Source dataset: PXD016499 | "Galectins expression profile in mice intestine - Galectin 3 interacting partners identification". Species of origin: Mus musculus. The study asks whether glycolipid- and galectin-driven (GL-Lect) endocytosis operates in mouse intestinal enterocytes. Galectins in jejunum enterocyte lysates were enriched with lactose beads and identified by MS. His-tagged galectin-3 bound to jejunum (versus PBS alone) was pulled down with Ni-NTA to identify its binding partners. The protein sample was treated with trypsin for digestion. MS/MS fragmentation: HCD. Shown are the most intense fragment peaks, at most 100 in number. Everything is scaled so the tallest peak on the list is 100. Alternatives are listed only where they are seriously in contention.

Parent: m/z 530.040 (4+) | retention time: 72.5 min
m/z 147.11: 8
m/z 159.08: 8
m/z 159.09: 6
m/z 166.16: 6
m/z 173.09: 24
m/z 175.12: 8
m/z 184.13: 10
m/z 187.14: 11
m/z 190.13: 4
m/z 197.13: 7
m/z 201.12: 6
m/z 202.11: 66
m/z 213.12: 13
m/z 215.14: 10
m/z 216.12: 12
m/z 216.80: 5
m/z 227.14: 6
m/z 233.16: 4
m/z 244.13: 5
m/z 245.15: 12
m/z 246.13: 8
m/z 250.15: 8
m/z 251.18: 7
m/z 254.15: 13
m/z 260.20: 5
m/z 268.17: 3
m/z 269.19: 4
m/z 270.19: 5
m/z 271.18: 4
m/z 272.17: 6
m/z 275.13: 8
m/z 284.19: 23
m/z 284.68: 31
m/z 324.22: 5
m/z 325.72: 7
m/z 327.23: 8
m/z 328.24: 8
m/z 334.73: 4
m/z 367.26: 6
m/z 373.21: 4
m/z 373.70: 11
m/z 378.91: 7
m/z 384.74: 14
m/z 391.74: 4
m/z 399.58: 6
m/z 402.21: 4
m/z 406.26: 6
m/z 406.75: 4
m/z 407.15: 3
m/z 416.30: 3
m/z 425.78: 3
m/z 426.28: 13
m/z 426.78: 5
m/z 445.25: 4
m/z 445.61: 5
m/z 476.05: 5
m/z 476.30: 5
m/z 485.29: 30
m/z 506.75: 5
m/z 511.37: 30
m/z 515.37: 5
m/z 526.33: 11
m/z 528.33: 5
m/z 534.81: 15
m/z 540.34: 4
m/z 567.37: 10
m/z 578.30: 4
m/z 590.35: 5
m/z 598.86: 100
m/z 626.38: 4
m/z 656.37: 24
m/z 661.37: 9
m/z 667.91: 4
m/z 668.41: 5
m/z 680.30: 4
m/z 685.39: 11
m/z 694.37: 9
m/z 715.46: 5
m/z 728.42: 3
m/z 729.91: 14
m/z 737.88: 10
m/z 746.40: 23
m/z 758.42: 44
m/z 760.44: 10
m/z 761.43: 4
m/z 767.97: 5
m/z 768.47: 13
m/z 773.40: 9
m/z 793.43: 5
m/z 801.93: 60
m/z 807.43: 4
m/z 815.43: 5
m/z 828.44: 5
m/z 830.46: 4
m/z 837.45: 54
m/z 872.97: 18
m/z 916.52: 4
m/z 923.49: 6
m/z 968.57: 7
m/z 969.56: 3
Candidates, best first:
#1 GTITAASGFDPLRDAEVLRK [99%]
Mods: none | Neutral mass: 2116.131 Da | Order not shown by the fragments: G1-T2, P11-E16, L18-R19
Marked peaks: 147.11 y1, 416.30 y3, 515.37 y4, 598.86 y10²⁺, 399.58 y10³⁺, 656.37 y11²⁺, 729.91 y12²⁺, 758.42 y13²⁺, 801.93 y14²⁺, 837.45 y15²⁺, 872.97 y16²⁺, 923.49 y17²⁺, 159.08 b2, 373.21 b4, 968.57 y8-H2O, 969.56 y8-NH3, 793.43 y14-NH3²⁺, 828.44 y15-H2O²⁺, 254.15 b3-H2O, 244.13 internal TAA, 407.15 internal SGFD